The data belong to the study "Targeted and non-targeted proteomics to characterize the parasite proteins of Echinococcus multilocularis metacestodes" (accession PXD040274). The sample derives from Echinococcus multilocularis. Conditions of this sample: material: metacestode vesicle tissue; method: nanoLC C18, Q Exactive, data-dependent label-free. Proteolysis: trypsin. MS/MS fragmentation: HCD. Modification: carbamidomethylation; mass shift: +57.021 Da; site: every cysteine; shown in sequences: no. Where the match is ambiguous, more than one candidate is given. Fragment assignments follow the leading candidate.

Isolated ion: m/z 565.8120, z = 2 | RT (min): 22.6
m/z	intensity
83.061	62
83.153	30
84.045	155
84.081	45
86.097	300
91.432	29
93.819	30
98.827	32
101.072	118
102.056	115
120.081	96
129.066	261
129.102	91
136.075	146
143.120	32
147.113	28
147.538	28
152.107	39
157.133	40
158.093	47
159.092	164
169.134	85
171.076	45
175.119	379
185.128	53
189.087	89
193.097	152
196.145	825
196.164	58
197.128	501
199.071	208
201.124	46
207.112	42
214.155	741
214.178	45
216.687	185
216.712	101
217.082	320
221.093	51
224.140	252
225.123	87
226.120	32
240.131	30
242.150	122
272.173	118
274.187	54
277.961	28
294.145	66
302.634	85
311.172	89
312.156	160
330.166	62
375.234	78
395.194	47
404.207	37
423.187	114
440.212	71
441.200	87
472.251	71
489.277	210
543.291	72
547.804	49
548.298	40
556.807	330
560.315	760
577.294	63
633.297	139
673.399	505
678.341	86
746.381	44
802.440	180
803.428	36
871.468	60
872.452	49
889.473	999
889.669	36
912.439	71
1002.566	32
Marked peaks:
| m/z | ion |
|---|---|
| 175.119 | y1 +R |
| 274.187 | y2 +V |
| 375.234 | y3 +T |
| 489.277 | y4 +N |
| 560.315 | y5 +A |
| 673.399 | y6 +I |
| 802.440 | y7 +E |
| 889.473 | y8 +S |
| 1002.566 | y9 +I |
| 242.150 | b2 +QI |
| 158.093 | y1-NH3 |
| 472.251 | y4-NH3 |
| 543.291 | y5-NH3 |
| 871.468 | y8-H2O |
| 872.452 | y8-NH3 |
| 224.140 | b2-H2O |
| 225.123 | b2-NH3 |
| 311.172 | b3-H2O |
| 312.156 | b3-NH3 |
| 440.212 | b4-H2O |
| 441.200 | b4-NH3 |
| 101.072 | a1 |
| 214.155 | a2 |
| 556.807 | prec-H2O++ |
| 157.133 | int. IA-CO |
| 185.128 | int. IA |
| 189.087 | int. SE-CO |
| 199.071 | int. SE-H2O |
| 201.124 | int. IS |
| 217.082 | int. SE |
| 330.166 | int. ISE |
| 84.045 | immonium E-H2O |
| 86.097 | immonium L/I |
| 102.056 | immonium E |
Peptide candidates: {"QISEIANTVR": "firm"}
Modified residues: none
Precursor mass error: +0.3 ppm
Explained intensity: 62%
Bond coverage: 9 of 9
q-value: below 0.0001
Neutral mass: 1129.609 Da